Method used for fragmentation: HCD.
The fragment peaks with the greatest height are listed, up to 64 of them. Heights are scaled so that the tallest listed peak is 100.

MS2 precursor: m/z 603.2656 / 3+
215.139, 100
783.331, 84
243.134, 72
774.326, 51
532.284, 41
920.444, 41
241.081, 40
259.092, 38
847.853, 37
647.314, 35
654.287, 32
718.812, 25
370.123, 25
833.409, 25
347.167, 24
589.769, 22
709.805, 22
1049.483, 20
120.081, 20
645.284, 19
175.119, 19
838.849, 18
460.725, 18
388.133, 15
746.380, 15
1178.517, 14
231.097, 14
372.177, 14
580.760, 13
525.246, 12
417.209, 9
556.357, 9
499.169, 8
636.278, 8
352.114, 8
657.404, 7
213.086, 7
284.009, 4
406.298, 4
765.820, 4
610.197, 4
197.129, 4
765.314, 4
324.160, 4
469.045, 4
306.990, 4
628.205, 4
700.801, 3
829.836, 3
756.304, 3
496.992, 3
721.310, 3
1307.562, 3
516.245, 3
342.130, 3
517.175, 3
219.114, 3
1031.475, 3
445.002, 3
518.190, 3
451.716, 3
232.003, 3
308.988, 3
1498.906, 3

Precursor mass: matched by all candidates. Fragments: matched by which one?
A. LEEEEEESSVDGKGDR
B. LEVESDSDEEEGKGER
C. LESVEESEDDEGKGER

A, i.e. LEEEEEESSVDGKGDR. Matches among the b and y ions: 21 for A, 4 for B and 4 for C.

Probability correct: 99%
Ion assignments:
a2	215.139
y14++	783.331
b2	243.134
y14-H2O++	774.326
y5	532.284
y9	920.444
internal EE-H2O	241.081
internal EE	259.092
y15++	847.853
y6	647.314
y12++	654.287
y13++	718.812
internal EEE-H2O	370.123
y8	833.409
y3	347.167
y11++	589.769
y13-H2O++	709.805
y10	1049.483
y12-H2O++	645.284
y1	175.119
y15-H2O++	838.849
y9++	460.725
internal EEE	388.133
y7	746.380
y11	1178.517
internal EE-CO	231.097
b3	372.177
y11-H2O++	580.760
y10++	525.246
y8++	417.209
y6++	324.160
y12	1307.562
y10-H2O++	516.245
internal EEEE	517.175
y10-H2O	1031.475
y9-H2O++	451.716